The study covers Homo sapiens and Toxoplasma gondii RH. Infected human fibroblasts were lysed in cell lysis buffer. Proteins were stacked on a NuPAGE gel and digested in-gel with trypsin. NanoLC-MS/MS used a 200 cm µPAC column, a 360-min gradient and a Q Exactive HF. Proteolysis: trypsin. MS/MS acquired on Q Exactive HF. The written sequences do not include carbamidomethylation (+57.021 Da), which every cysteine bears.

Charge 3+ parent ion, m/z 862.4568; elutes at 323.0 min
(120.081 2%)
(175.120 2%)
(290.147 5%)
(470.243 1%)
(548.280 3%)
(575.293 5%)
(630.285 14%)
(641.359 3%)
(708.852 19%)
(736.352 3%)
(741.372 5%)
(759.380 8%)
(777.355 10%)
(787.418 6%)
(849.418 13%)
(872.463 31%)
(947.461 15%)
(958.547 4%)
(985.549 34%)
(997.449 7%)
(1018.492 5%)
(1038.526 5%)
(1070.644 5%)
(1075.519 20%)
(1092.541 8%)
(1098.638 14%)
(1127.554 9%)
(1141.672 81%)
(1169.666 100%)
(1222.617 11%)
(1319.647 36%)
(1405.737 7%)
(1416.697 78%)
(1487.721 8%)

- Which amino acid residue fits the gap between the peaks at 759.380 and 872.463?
  Between the peaks lies a gap of 113.083, matching leucine or isoleucine (L/I), for which the residue mass is 113.084.

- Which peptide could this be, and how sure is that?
  RAAFEPSLLLAPPFGAGLFPGADDR
Confidence in the match: confident

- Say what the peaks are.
  imm(F)	120.081
y1	175.120
y2	290.147
int(PPFGA)	470.243
b5	575.293
y6	630.285
y14^2+	708.852
b7-H2O	741.372
b7	759.380
y7	777.355
b8	872.463
y9	947.461
b9	985.549
y10	1018.492
a10	1070.644
y11	1075.519
b10	1098.638
a11	1141.672
b11	1169.666
y13	1319.647
y14	1416.697
y15	1487.721

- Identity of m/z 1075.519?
  That peak, m/z 1075.519, is y11: the last 11 residues (GAGLFPGADDR), charge 1+.